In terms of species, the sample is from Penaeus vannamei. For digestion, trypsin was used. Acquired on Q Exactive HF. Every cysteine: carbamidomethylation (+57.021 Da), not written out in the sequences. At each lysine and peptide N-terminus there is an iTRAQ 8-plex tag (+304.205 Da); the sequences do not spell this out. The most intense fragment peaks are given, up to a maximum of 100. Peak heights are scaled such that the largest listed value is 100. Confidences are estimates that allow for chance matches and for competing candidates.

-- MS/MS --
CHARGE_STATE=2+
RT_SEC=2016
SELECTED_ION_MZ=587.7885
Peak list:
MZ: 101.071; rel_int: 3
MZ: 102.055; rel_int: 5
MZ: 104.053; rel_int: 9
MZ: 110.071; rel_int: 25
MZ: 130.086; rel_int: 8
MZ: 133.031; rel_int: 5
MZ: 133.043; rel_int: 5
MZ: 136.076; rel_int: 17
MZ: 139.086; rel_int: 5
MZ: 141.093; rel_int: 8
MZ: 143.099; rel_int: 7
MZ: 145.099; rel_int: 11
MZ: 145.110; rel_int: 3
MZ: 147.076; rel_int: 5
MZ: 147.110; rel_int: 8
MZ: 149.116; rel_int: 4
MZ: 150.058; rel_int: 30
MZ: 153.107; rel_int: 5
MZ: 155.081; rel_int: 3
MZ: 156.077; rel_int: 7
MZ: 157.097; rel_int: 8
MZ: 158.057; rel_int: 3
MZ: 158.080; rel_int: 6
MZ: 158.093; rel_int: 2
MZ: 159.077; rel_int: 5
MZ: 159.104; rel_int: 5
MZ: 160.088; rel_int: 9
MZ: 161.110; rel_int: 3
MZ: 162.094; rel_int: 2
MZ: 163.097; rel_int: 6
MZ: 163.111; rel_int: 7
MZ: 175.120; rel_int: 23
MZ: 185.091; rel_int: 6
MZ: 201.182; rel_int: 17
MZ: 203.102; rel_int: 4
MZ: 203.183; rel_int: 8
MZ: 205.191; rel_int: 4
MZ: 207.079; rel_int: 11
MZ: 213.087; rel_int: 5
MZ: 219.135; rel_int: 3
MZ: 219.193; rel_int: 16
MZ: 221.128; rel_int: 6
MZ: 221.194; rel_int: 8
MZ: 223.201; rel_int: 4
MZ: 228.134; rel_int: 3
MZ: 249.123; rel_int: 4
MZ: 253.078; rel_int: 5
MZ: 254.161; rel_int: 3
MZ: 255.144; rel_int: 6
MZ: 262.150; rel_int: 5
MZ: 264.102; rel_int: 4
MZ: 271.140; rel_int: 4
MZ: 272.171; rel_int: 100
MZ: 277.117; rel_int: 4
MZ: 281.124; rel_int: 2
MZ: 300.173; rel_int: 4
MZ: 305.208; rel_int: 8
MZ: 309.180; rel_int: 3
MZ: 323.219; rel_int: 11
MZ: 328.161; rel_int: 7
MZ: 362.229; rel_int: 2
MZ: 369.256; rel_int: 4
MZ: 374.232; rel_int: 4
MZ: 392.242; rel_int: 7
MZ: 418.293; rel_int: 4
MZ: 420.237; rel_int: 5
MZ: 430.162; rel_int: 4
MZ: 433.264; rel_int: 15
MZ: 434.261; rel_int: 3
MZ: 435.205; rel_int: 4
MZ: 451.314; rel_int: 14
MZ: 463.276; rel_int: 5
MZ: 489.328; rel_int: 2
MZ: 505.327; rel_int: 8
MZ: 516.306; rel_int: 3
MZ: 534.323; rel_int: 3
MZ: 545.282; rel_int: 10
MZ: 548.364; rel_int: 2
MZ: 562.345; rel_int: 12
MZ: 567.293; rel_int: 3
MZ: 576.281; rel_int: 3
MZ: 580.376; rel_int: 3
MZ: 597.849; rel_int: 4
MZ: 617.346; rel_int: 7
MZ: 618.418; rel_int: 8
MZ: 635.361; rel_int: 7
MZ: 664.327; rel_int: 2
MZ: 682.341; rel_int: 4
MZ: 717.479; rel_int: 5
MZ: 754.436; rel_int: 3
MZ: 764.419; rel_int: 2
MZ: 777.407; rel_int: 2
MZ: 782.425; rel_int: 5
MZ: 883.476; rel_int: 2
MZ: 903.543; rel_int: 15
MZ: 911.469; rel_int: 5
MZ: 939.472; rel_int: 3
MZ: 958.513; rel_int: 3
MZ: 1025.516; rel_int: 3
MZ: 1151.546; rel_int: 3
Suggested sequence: QTTFEGGM (80%)
Measured neutral mass: 1173.562 Da
Peak assignments: {"immonium Q": 101.071, "immonium E": 102.055, "immonium M": 104.053, "y1": 150.058, "y2": 207.079, "y3": 264.102, "b1": 433.264, "b2-H2O": 516.306, "b2": 534.323, "b3-H2O": 617.346, "b3": 635.361, "a4": 754.436, "b4-H2O": 764.419, "b4": 782.425, "a5": 883.476, "b5": 911.469, "b7": 1025.516}